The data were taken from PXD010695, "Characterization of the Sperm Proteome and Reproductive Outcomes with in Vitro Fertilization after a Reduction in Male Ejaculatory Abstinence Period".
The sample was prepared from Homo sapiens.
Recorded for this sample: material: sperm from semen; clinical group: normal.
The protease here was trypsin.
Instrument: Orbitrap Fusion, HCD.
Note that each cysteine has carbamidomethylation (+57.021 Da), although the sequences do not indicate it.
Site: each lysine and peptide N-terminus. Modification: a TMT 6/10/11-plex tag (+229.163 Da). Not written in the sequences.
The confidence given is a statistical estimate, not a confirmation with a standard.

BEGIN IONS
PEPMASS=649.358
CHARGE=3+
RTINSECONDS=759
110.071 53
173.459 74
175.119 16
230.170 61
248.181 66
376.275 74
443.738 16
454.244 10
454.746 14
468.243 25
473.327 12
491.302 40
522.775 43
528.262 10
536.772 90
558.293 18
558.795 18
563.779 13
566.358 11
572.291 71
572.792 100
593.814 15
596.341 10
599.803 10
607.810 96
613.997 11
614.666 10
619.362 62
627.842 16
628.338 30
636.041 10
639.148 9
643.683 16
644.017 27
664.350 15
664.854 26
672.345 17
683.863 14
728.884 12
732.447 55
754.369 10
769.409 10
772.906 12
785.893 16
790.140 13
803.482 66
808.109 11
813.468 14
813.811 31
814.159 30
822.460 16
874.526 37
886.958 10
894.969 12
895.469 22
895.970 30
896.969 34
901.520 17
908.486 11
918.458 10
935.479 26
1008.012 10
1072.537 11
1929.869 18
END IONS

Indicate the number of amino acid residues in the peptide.
The peptide has 12 residues.

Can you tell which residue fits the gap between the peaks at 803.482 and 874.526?
They sit 71.044 apart, and that matches alanine (A) (residue mass 71.037).

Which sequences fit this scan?
RYEQEHAAIQDK - 0.99

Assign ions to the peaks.
110.071 imm(H), 230.170 whole tag, 376.275 y1+, 468.243 b5++, 491.302 y2+, 528.262 b6-NH3++, 536.772 b6++, 563.779 b7-NH3++, 572.291 b7++, 572.792 b7++ 13C, 607.810 b8++, 619.362 y3+, 643.683 precursor-NH3+++, 644.017 precursor-NH3+++ 13C, 664.350 b9++, 732.447 y4+, 785.893 b11++, 803.482 y5+, 874.526 y6+, 918.458 b5-NH3+, 935.479 b5+, 1072.537 b6+

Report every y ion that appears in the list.
y1, y2, y3, y4, y5 and y6.